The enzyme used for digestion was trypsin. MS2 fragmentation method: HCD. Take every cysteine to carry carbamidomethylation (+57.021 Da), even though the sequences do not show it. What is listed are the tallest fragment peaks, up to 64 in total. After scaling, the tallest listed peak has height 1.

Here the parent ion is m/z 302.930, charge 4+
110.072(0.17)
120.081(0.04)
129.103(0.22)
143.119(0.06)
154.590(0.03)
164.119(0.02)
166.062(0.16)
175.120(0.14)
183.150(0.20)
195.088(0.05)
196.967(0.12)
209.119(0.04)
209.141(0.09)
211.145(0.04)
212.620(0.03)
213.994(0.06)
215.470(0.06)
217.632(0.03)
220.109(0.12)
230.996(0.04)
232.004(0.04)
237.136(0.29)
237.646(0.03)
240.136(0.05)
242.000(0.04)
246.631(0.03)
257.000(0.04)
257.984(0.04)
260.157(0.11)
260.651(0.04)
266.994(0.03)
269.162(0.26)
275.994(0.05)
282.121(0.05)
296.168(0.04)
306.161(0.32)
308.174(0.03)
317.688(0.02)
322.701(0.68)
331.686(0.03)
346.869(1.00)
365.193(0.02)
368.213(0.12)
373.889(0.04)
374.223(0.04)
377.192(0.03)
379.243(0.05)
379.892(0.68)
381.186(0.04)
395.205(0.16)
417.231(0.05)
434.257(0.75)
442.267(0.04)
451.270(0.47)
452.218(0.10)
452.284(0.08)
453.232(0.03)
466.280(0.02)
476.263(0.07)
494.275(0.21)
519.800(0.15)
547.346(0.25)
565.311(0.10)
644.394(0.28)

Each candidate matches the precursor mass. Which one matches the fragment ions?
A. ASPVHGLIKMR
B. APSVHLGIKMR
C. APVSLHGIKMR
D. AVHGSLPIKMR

The answer is D. Matched b and y ions stand at 8 for A, 8 for B, 7 for C and 18 for D.

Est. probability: 99%
Peak identities: y9(3+) (346.869); y3 (434.257); y10(3+) (379.892); y5(2+) (322.701); y8(2+) (451.270); y2 (306.161); int(VH) (237.136); y5 (644.394); y4 (547.346); int(LP-CO) (183.150); immonium H (110.072); int(HGSL) (395.205); y9(2+) (519.800); y1 (175.120); b6 (565.311); int(VH-CO) (209.141); a2 (143.119); y5(3+) (215.470); int(HG) (195.088); y6(2+) (379.243); y3-NH3 (417.231); int(HGS) (282.121); y8-H2O(2+) (442.267); int(LP) (211.145); y3-NH3(2+) (209.119); b3 (308.174); y3(2+) (217.632); b7(2+) (331.686); b3(2+) (154.590); b4 (365.193)